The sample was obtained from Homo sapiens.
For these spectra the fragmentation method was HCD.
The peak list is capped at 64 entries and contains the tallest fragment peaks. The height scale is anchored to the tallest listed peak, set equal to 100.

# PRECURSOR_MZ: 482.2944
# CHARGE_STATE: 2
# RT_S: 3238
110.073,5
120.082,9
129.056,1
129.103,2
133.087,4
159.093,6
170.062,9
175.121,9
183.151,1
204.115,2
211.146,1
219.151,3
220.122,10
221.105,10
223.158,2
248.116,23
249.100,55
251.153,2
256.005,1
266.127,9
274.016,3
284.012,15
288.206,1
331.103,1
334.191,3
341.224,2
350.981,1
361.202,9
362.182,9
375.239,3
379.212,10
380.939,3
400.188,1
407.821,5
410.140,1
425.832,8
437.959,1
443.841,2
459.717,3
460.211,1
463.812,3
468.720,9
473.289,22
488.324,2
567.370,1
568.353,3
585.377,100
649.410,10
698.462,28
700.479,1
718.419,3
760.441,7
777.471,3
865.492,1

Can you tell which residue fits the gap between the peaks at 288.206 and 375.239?
Spacing 87.033 -> serine (S), residue mass 87.032.

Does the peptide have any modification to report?
No, nothing to report.

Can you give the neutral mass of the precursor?
Take the m/z, subtract 1.00728, multiply what remains by 2, and you get 962.574 Da.

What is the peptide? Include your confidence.
- QHIPLSLR 0.99

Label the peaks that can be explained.
175.121 (y(1)), 288.206 (y(2)), 375.239 (y(3)), 488.324 (y(4)), 585.377 (y(5)), 698.462 (y(6)), 266.127 (b(2)), 379.212 (b(3)), 567.370 (y(5)-18), 568.353 (y(5)-17), 341.224 (y(6)-17^2+), 248.116 (b(2)-18), 249.100 (b(2)-17), 361.202 (b(3)-18), 362.182 (b(3)-17), 473.289 (p-18^2+), 183.151 (internal IP-28), 211.146 (internal IP), 223.158 (internal HI-28), 251.153 (internal HI), 110.073 (immonium H)

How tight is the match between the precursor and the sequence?
Calculated m/z 482.2904 implies an error of +8.4 ppm.